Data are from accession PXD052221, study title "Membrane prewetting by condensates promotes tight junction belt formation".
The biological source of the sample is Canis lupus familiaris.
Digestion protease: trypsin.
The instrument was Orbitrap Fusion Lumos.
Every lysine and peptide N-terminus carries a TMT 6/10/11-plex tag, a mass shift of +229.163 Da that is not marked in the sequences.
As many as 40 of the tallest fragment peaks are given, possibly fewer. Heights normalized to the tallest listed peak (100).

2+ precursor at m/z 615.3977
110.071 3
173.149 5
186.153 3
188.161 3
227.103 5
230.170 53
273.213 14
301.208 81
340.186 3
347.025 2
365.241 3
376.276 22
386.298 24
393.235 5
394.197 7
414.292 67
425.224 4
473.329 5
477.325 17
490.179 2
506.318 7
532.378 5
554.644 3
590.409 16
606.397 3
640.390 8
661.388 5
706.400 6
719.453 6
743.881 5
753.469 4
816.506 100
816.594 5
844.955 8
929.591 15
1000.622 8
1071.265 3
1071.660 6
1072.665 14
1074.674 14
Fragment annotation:
- 376.276: y1 +K
- 477.325: y2 +T
- 590.409: y3 +L
- 719.453: y4 +E
- 816.506: y5 +P
- 929.591: y6 +I
- 301.208: b1 +A
- 414.292: b2 +I
- 640.390: b4 +PE
- 753.469: b5 +L
- 273.213: a1
- 386.298: a2
- 606.397: prec-H2O²⁺
- 227.103: int. PE
- 340.186: int. IPE
- 230.170: whole tag
Candidate sequences: {"AIPELTK": 0.50, "ALPELTK": 0.50}
These differ only by I and L, which have the same mass.
Neutral mass: 1228.781 Da